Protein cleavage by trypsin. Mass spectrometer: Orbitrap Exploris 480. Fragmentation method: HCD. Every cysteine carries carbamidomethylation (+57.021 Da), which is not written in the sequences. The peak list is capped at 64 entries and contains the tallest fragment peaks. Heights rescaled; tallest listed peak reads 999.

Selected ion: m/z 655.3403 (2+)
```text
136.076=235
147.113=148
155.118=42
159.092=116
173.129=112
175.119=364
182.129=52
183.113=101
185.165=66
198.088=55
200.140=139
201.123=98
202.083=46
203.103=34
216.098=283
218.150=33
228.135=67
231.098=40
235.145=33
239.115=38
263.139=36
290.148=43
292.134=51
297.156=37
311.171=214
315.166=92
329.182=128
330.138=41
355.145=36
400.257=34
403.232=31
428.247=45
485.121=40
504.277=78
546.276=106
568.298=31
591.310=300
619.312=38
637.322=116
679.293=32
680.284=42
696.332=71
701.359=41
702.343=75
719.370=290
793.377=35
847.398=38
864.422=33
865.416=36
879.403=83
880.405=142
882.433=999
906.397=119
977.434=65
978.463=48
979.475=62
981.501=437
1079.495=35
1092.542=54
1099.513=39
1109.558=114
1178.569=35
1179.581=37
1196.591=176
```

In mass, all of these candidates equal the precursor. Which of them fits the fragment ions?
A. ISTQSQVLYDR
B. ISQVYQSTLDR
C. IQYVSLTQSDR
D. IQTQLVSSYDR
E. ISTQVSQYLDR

Option B.

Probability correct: 0.99
Peak identities: imm Y at 136.076, a2 at 173.129, y1 at 175.119, b2-H2O at 183.113, int. SQ-H2O at 198.088, int. QV-CO at 200.140, b2 at 201.123, int. SQ at 216.098, int. QV at 228.135, int. VY-CO at 235.145, int. VY at 263.139, y2 at 290.148, int. SQV-H2O at 297.156, b3-H2O at 311.171, int. SQV at 315.166, b3 at 329.182, a4 at 400.257, y3 at 403.232, b4 at 428.247, y4 at 504.277, y9-H2O++ at 546.276, b5 at 591.310, b6-H2O at 701.359, b6-NH3 at 702.343, b6 at 719.370, y7-H2O at 864.422, y7 at 882.433, y8 at 981.501, y9-NH3 at 1092.542, y9 at 1109.558, y10-H2O at 1178.569, y10-H2O isotope at 1179.581, y10 at 1196.591